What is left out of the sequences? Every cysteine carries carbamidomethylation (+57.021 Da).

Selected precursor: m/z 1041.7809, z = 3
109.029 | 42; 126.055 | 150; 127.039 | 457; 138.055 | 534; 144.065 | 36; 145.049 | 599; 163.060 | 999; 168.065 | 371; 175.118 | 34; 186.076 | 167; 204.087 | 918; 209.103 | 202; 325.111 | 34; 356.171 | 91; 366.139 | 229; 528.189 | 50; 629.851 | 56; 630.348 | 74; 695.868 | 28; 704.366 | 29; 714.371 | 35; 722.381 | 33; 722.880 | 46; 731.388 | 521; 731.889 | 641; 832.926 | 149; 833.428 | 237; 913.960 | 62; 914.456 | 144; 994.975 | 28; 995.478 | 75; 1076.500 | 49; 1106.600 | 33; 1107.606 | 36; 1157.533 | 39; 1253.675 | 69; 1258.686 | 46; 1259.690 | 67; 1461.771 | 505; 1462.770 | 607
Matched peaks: 204.087: oxonium HexNAc | 731.889: Y1++ isotope | 1462.770: Y1 isotope | 138.055: oxonium HexNAc fragment | 731.388: Y1++ | 1461.771: Y1 | 168.065: oxonium HexNAc-2H2O | 833.428: Y2++ isotope | 366.139: oxonium HexHexNAc | 209.103: b2 | 186.076: oxonium HexNAc-H2O | 832.926: Y2++ | 356.171: b3 | 630.348: Y0++ isotope | 1259.690: Y0 isotope | 913.960: Y3++ | 629.851: Y0++ | 528.189: oxonium Hex2HexNAc | 1258.686: Y0 | 144.065: oxonium HexNAc fragment | 175.118: y1 | 994.975: Y4++
Rank 1: AHFSSLN[Glycan:HexNAc2Hex9]LTIR
P(correct): 90%
Modifications: an N-glycan of composition HexNAc2Hex9 on N7; Formula: C126H207N19O71; Calculated mass: 3122.3171 Da; Intensity explained: 66%; Bonds covered: 3 of 10; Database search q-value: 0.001; Protein match: Integrin alpha-1 (Itga1, Q3V3R4); Protein positions: 1096-1106; Measured neutral mass: 3122.321 Da; Order not shown by the fragments: A1-H2, S4-I10

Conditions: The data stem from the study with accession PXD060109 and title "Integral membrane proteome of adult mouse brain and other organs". Source organism: Mus musculus. Digestion protease: trypsin.